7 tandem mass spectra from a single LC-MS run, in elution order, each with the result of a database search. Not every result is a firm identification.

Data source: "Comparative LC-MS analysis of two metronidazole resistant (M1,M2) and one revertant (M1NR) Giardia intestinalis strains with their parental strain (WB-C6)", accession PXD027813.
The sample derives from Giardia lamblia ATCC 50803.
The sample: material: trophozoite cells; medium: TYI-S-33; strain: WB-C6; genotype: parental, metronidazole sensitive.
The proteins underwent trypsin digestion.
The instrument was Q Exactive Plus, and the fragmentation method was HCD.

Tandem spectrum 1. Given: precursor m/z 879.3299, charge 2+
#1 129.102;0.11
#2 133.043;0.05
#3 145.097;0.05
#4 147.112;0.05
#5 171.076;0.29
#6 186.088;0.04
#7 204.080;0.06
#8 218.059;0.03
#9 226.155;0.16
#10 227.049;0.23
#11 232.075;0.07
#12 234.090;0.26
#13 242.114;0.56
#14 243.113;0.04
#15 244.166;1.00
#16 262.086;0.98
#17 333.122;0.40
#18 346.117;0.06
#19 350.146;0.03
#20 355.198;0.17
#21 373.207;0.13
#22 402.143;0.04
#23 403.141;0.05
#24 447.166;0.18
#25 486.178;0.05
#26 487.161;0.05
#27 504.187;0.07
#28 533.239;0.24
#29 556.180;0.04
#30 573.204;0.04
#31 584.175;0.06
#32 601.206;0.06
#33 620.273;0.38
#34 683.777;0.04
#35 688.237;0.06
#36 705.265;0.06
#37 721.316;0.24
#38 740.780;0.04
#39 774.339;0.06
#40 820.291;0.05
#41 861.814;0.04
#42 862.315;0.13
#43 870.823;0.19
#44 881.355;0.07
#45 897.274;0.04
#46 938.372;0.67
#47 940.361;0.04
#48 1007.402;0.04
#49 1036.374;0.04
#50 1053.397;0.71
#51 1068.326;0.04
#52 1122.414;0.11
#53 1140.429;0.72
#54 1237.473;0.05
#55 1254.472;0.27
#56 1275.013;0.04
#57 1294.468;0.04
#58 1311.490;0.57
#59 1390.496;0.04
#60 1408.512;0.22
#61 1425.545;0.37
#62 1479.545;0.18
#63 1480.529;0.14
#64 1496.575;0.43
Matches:
1. TC[+57.0215]ANGNSN[+0.9840]GC[+57.0215]TSC[+57.0215]EPK [99%]
Mods: carbamidomethylation on C2, deamidation on N8, carbamidomethylation on C10 and carbamidomethylation on C13
Fragment assignments: {"y1": 147.112, "y2": 244.166, "y3": 373.207, "y4": 533.239, "y5": 620.273, "y6": 721.316, "y7": 881.355, "y8": 938.372, "y9": 1053.397, "y10": 1140.429, "y11": 1254.472, "y12": 1311.490, "y13": 1425.545, "y14": 1496.575, "b2": 262.086, "b3": 333.122, "b4": 447.166, "b5": 504.187, "b7": 705.265, "b8": 820.291, "y1-H2O": 129.102, "y2-H2O": 226.155, "y3-H2O": 355.198, "y9-NH3": 1036.374, "y10-H2O": 1122.414, "y12-NH3": 1294.468, "y13-NH3": 1408.512, "y14-NH3": 1479.545, "b5-H2O": 486.178, "b5-NH3": 487.161, "b6-NH3": 601.206, "b7-NH3": 688.237, "a2": 234.090, "prec-NH3²⁺": 870.823, "internal AN": 186.088, "internal C[+57.0215]A-CO": 204.080, "internal GC[+57.0215]": 218.059, "internal C[+57.0215]A": 232.075, "internal C[+57.0215]AN": 346.117, "internal C[+57.0215]ANG": 403.141, "imm C(cam)": 133.043}

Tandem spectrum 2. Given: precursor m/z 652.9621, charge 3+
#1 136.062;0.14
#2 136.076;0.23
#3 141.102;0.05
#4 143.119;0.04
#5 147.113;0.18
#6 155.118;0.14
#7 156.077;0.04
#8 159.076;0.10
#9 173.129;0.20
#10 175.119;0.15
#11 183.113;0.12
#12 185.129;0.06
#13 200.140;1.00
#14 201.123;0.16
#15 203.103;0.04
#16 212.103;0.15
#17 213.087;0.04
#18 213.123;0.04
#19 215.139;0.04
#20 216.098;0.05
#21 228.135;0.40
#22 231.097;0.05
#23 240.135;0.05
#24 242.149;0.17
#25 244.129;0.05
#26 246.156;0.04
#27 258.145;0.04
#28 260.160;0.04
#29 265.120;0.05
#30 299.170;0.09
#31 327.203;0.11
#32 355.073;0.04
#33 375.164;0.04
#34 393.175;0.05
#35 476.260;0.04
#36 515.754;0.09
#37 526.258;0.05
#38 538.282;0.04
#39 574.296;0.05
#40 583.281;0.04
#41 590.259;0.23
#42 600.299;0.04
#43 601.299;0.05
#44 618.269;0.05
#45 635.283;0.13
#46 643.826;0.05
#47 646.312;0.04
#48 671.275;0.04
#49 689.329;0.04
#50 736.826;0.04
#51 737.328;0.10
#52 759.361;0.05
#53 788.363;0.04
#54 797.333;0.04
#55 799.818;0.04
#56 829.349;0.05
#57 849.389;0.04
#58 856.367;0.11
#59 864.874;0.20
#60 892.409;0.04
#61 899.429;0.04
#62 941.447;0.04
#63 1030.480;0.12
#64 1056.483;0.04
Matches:
1. NIAGQSDNTDNGKDEHQL via the M+1 peak [80%]
Fragment assignments: {"y2": 260.160, "y4": 526.258, "y13²⁺": 736.826, "y15²⁺": 829.349, "y16²⁺": 864.874, "b2": 228.135, "b3": 299.170, "y2-H2O": 242.149, "y16-NH3²⁺": 856.367, "a2": 200.140, "y13²⁺ isotope": 737.328}

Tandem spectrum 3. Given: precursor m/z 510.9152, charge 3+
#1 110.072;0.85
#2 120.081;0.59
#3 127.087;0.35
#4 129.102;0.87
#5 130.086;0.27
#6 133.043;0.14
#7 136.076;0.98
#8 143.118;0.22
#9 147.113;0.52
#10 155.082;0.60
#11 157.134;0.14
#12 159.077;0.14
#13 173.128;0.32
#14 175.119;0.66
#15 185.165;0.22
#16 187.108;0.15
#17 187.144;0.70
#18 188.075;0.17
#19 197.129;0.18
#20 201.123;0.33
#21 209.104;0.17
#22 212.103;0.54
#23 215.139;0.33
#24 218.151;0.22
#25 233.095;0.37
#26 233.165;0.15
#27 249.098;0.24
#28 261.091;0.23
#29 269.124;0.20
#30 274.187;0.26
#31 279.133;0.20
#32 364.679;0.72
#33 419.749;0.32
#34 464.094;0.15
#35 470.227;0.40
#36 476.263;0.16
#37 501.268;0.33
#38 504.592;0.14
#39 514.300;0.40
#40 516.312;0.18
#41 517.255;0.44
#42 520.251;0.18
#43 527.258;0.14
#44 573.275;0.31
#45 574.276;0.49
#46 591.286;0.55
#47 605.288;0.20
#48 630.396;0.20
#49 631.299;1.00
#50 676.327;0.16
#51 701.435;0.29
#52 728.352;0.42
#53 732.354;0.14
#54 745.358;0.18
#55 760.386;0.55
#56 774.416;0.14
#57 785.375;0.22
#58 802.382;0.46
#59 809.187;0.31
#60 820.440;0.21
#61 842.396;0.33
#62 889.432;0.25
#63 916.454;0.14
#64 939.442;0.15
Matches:
1. GPGGPPGAPGGPGGPMNR via the M+1 peak [98%]
Mods: none
Fragment assignments: {"y1": 175.119, "y4": 517.255, "y5": 574.276, "y6": 631.299, "y7": 728.352, "y7²⁺": 364.679, "y8": 785.375, "y9": 842.396, "y10": 939.442, "y10²⁺": 470.227, "b2": 155.082, "b3": 212.103, "b4": 269.124, "b7": 520.251, "b8": 591.286, "b10": 745.358, "b11": 802.382, "b8-H2O": 573.275, "a2": 127.087}

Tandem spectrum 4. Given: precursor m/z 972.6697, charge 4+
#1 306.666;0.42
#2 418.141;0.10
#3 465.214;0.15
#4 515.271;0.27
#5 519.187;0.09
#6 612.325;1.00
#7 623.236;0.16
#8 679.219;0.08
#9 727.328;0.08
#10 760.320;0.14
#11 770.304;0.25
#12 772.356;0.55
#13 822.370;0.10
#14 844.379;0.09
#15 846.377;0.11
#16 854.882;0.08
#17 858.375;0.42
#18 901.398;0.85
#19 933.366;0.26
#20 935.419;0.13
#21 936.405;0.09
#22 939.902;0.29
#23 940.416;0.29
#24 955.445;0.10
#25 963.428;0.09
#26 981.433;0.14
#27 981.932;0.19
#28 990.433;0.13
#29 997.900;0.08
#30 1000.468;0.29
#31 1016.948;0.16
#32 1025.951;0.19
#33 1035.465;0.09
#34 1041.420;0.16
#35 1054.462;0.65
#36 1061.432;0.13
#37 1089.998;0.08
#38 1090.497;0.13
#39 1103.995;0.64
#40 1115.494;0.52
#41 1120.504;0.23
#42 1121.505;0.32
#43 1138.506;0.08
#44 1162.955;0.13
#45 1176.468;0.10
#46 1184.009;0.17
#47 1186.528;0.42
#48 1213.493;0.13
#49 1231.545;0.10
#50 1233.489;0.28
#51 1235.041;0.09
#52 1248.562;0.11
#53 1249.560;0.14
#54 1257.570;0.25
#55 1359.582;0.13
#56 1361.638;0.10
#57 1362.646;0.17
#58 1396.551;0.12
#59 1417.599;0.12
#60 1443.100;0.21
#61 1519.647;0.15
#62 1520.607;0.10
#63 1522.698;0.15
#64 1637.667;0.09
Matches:
1. STYSERPQHASDC[+57.0215]PVYTAGVC[+57.0215]TC[+57.0215]AADVEC[+57.0215]PPGWR via the M+3 peak [99%]
Mods: carbamidomethylation on C13, carbamidomethylation on C21, carbamidomethylation on C23 and carbamidomethylation on C29
Fragment assignments: {"y4": 515.271, "y5": 612.325, "y5²⁺": 306.666, "y6": 772.356, "y7": 901.398, "y8": 1000.468, "y9": 1115.494, "y10": 1186.528, "y11": 1257.570, "y12": 1417.599, "b12": 1359.582, "b13²⁺": 760.320, "b15²⁺": 858.375, "b16²⁺": 939.902, "b17²⁺": 990.433, "b18²⁺": 1025.951, "b19²⁺": 1054.462, "b20²⁺": 1103.995, "b21²⁺": 1184.009, "b26²⁺": 1443.100, "b17-H2O²⁺": 981.433, "b18-H2O²⁺": 1016.948, "internal C[+57.0215]AAD": 418.141, "b17-H2O²⁺ isotope": 981.932}

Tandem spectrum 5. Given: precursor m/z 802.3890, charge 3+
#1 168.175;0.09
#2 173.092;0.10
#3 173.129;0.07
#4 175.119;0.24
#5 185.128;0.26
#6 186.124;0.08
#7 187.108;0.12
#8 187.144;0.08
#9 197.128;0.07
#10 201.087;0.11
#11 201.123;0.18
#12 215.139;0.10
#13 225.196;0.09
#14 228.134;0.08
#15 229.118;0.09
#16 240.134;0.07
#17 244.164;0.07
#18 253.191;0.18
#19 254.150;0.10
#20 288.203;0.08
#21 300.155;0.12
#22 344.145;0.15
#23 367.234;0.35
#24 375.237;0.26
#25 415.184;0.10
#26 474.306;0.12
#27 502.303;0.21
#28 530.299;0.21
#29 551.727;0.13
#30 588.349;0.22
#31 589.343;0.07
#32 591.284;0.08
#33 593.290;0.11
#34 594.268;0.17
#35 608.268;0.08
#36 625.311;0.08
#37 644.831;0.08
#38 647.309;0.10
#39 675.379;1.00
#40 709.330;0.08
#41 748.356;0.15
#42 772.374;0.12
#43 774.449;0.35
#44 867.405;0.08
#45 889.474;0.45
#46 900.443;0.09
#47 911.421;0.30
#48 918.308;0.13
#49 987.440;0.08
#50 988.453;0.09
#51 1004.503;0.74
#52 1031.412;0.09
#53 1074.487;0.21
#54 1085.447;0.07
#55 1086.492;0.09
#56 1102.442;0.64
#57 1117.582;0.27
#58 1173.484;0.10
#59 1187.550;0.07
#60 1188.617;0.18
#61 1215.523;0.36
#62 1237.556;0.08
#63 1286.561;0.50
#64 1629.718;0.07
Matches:
1. AISNADHYDDIALDDVSNVSIR via the M+2 peak [99%]
Mods: none
Fragment assignments: {"y1": 175.119, "y2": 288.203, "y3": 375.237, "y4": 474.306, "y5": 588.349, "y6": 675.379, "y7": 774.449, "y8": 889.474, "y9": 1004.503, "y10": 1117.582, "y11": 1188.617, "b2": 185.128, "b7": 709.330, "b10": 1102.442, "b10²⁺": 551.727, "b11": 1215.523, "b11²⁺": 608.268, "b12": 1286.561, "b15": 1629.718, "b3-H2O": 254.150, "a3": 244.164, "internal IS-CO": 173.129, "internal VS": 187.108, "internal IS": 201.123, "internal DI": 229.118, "internal DIA": 300.155, "internal DDI": 344.145, "internal DDIA": 415.184}

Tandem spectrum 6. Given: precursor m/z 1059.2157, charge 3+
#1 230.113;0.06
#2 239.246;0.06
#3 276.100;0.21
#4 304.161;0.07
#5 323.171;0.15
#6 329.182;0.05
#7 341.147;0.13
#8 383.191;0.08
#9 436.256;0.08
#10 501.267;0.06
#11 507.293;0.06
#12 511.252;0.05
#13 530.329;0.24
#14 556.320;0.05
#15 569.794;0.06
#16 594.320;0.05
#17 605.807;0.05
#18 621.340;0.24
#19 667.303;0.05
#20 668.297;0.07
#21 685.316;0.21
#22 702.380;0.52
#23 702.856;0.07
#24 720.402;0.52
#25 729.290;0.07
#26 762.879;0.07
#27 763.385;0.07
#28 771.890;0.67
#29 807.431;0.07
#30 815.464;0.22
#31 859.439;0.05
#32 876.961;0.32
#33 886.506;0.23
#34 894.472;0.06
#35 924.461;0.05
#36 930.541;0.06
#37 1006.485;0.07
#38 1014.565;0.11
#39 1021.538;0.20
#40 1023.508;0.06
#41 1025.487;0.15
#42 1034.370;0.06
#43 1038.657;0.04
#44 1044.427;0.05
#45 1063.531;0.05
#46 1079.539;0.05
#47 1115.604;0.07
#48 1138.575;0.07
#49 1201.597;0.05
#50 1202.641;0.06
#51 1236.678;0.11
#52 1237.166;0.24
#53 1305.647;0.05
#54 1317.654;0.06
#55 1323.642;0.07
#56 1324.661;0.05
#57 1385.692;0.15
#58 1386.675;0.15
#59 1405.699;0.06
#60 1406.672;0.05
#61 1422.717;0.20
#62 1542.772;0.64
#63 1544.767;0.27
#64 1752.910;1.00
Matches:
1. QTVAESSPPQIANVPLPENSTQAIGDLLER via the M+1 peak [99%]
Mods: none
Fragment assignments: {"y2": 304.161, "y4": 530.329, "y6": 702.380, "y7": 815.464, "y8": 886.506, "y9": 1014.565, "y10": 1115.604, "y11": 1202.641, "y14": 1542.772, "y14²⁺": 771.890, "y16": 1752.910, "y16²⁺": 876.961, "b2": 230.113, "b3": 329.182, "b10": 1025.487, "b11": 1138.575, "b13": 1323.642, "b14": 1422.717, "y14-H2O²⁺": 762.879, "y14-NH3²⁺": 763.385, "b4-NH3": 383.191, "b5-H2O": 511.252, "b7-H2O": 685.316, "b13-H2O": 1305.647, "b14-NH3": 1405.699, "internal PPQ": 323.171, "internal PEN": 341.147, "internal PPQI": 436.256, "internal PPQIA": 507.293, "internal PPQIAN": 621.340}

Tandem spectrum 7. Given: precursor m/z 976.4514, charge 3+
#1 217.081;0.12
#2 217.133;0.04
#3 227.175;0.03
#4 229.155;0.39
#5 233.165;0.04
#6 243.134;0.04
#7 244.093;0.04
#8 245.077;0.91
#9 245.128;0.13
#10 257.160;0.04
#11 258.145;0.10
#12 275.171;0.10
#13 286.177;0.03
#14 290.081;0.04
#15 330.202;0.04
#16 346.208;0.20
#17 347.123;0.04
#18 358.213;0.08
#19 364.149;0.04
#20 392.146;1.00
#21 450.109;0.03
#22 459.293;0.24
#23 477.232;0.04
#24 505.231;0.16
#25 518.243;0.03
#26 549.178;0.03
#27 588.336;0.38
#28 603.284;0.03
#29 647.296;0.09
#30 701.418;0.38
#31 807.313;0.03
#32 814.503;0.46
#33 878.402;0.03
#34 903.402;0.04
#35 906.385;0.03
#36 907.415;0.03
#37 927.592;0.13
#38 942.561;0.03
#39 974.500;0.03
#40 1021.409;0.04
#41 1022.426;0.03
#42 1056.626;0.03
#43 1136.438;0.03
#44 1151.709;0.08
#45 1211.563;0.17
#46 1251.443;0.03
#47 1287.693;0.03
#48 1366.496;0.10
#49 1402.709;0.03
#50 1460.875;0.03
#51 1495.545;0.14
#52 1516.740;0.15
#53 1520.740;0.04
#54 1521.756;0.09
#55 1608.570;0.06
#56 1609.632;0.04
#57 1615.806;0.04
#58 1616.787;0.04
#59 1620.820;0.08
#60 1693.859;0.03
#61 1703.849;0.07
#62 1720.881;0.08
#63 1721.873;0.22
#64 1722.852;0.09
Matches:
1. DEFIPFLC[+57.0215]EC[+57.0215]VDDDDEILIELAQK via the M+1 peak [99%]
Mods: carbamidomethylation on C8 and carbamidomethylation on C10
Fragment assignments: {"y2": 275.171, "y3": 346.208, "y4": 459.293, "y5": 588.336, "y6": 701.418, "y7": 814.503, "y8": 927.592, "y9": 1056.626, "y13": 1516.740, "y14": 1615.806, "y20²⁺": 1211.563, "b2": 245.077, "b3": 392.146, "b4": 505.231, "y2-H2O": 257.160, "y2-NH3": 258.145, "a2": 217.081, "a3": 364.149, "a4": 477.232, "internal PF-CO": 217.133, "internal IL": 227.175, "internal EI": 243.134, "internal PF": 245.128, "internal C[+57.0215]E": 290.081, "internal FIP": 358.213, "internal C[+57.0215]EC[+57.0215]": 450.109, "internal PFLC[+57.0215]": 518.243, "internal C[+57.0215]EC[+57.0215]V": 549.178, "internal PFLC[+57.0215]EC[+57.0215]": 807.313}